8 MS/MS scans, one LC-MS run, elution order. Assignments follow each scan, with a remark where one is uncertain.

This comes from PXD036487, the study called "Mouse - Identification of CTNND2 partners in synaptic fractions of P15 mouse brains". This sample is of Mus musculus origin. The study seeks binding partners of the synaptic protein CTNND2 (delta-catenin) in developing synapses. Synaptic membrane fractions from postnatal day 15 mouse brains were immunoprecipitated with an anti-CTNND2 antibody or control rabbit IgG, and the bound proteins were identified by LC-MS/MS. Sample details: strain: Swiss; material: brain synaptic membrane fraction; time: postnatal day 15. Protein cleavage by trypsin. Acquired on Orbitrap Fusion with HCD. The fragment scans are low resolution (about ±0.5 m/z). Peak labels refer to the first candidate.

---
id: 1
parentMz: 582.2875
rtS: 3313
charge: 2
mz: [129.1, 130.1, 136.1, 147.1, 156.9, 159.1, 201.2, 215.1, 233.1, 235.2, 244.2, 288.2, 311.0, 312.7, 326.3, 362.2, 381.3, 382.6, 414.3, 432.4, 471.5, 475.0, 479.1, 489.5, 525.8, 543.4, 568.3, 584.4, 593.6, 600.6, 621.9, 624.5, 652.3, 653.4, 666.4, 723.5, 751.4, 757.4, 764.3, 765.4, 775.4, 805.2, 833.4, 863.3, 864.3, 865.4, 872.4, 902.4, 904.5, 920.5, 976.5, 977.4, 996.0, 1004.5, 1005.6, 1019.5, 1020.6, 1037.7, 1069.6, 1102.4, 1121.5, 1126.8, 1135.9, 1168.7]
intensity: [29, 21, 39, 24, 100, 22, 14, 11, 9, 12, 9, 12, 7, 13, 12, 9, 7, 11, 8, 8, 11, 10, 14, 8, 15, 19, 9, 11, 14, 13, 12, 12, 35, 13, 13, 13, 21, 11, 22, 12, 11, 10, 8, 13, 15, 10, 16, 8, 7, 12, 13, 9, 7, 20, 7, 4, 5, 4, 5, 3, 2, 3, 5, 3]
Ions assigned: nothing assigned
Top hit: unidentified
Precursor neutral mass: 1162.560 Da

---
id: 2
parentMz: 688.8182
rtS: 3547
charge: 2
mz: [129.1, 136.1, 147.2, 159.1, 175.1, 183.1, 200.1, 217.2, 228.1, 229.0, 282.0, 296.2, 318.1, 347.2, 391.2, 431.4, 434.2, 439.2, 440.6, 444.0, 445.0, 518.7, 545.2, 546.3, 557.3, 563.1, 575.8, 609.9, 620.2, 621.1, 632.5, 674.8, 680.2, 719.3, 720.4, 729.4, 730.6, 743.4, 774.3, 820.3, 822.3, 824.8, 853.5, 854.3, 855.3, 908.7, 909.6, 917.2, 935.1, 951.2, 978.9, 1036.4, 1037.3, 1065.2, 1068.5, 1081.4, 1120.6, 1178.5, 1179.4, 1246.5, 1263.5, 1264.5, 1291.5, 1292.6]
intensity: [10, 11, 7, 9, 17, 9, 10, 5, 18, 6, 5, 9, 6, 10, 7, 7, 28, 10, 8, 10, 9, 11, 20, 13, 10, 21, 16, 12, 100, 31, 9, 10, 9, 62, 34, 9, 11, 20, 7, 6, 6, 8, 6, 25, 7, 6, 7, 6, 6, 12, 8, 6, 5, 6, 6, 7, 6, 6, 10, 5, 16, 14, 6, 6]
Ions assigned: nothing assigned
Top hit: unassigned
Precursor neutral mass: 1375.622 Da

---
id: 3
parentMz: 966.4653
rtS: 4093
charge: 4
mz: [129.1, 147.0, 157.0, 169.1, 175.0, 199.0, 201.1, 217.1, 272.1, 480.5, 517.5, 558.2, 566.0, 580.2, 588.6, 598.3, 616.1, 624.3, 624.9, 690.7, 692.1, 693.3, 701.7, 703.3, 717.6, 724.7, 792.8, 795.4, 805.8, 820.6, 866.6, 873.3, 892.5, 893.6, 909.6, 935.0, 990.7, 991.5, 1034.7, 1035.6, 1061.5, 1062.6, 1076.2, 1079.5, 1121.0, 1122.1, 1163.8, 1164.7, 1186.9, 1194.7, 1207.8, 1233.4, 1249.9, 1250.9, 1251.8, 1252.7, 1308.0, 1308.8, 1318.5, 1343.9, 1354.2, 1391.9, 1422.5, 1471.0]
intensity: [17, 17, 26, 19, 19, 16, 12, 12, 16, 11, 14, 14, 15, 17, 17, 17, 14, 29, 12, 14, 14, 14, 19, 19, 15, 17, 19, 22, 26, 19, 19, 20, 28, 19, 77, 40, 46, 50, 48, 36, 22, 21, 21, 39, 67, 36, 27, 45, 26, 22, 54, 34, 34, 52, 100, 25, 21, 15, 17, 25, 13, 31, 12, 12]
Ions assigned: y(1) +K at 147.0 | y(7) at 866.6 | y(11) at 1249.9 | y(14)^2 +KMM at 820.6 | y(19)^2 at 1076.2 | b(5) at 616.1 | b(23)^2 at 1308.0 | y(1)-H2O at 129.1 | b(5)-H2O at 598.3 | b(22)-H2O^2 or y(22)^2 at 1233.4
Top hit: ETFTHTPSYDMSPAM[Oxidation]LSVLVKMMLAQAQESVFEK (confidence 0.25); ETFTHTPSYDM[Oxidation]SPAMLSVLVKMMLAQAQESVFEK (confidence 0.20)
Precursor neutral mass: 3861.832 Da

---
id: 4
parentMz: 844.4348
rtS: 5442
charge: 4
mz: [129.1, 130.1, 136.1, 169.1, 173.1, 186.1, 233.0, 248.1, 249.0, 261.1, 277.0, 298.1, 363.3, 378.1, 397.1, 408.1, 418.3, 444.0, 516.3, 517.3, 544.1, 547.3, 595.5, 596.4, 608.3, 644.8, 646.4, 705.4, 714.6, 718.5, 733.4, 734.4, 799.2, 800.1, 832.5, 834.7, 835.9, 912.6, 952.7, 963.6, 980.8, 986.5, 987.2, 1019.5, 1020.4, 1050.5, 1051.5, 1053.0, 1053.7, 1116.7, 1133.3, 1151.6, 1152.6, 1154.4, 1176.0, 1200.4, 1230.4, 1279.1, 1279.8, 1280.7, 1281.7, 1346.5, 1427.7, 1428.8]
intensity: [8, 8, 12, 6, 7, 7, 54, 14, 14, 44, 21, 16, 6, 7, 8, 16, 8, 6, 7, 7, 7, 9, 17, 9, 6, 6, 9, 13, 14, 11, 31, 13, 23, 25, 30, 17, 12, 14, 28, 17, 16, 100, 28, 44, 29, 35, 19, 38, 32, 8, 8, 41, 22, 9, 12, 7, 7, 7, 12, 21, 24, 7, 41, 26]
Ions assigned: nothing assigned
Top hit: unassigned
Precursor neutral mass: 3373.710 Da

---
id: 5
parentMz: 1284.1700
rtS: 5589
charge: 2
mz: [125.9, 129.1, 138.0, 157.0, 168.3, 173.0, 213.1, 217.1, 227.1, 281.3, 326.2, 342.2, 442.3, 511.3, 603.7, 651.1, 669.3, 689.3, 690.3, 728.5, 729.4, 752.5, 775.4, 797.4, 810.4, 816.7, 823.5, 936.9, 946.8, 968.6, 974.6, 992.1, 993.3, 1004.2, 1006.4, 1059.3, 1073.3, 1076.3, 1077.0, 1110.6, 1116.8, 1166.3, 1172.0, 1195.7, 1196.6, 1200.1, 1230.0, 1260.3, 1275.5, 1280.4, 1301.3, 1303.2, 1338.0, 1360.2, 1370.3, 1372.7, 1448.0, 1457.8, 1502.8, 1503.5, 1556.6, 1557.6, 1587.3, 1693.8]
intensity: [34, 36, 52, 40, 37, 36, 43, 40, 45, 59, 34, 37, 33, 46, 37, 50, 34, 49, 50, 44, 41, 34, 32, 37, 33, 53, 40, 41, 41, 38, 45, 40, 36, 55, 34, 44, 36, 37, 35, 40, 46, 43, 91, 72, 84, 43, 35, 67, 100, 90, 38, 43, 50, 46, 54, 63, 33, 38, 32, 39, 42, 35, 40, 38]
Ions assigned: y(7) at 690.3 | y(9) +DY at 968.6 | y(12) +GEF at 1301.3 | y(13) +A at 1372.7 | y(15) +GQ at 1557.6 | b(2) +VL at 213.1 | b(3) +I at 326.2 | b(9) at 810.4 | b(13) at 1195.7 | y(1)-H2O at 129.1 | precursor-H2O^2 at 1275.5
Top hit: VLILGSGGLSIGQAGEFDYSGSQAIK (confidence 0.90)
Elemental formula: C114H183N29O38
Backbone bonds with an ion: 8 of 25
Precursor neutral mass: 2566.325 Da

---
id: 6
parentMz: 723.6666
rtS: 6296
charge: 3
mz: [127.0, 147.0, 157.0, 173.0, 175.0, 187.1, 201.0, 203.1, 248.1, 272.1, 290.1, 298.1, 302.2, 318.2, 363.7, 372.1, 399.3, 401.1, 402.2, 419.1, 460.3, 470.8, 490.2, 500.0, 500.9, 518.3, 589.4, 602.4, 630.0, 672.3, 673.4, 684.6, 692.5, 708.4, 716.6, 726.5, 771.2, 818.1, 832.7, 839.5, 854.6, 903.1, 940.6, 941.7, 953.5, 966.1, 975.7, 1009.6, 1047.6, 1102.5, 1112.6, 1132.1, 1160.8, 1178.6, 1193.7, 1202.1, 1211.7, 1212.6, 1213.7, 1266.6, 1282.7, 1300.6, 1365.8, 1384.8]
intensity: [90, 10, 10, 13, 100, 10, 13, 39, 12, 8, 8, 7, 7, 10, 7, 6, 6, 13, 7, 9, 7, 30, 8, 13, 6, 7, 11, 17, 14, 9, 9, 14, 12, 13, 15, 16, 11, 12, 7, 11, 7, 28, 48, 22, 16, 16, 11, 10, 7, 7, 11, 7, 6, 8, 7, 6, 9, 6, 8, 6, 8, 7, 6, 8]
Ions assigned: nothing assigned
Top hit: unidentified
Precursor neutral mass: 2167.978 Da

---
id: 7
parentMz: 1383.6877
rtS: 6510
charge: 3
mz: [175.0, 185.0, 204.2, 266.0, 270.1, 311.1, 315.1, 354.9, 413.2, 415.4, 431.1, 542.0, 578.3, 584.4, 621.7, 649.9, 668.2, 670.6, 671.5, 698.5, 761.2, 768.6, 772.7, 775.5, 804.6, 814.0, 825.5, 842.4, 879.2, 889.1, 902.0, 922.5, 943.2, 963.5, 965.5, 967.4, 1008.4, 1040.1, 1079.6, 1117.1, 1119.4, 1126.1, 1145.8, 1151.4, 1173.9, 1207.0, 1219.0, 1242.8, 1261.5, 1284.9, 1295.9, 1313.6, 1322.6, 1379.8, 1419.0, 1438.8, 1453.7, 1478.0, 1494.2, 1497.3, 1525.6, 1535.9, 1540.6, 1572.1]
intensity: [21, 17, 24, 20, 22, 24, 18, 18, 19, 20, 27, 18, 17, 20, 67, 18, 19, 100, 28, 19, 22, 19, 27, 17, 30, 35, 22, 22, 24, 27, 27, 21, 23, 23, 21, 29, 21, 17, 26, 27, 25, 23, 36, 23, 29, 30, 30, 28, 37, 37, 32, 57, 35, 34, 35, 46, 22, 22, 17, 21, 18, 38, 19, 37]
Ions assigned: nothing assigned
Top hit: not identified
Precursor neutral mass: 4148.041 Da

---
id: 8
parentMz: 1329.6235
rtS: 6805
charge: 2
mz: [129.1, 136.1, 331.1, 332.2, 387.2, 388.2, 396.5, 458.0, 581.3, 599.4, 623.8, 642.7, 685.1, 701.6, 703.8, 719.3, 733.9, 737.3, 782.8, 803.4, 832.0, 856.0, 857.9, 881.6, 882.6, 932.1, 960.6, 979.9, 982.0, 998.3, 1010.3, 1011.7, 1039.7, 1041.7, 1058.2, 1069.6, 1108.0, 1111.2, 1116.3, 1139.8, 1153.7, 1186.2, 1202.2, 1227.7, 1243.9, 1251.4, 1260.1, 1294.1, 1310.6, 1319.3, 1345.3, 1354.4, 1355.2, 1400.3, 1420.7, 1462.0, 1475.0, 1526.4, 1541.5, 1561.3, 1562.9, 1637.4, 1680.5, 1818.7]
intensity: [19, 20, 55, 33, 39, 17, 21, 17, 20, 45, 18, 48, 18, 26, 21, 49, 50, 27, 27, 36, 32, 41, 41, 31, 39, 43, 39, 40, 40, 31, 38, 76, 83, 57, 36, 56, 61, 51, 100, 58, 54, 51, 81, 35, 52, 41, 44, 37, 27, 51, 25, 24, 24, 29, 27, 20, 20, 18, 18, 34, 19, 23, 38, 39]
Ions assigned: nothing assigned
Top hit: no confident match
Precursor neutral mass: 2657.232 Da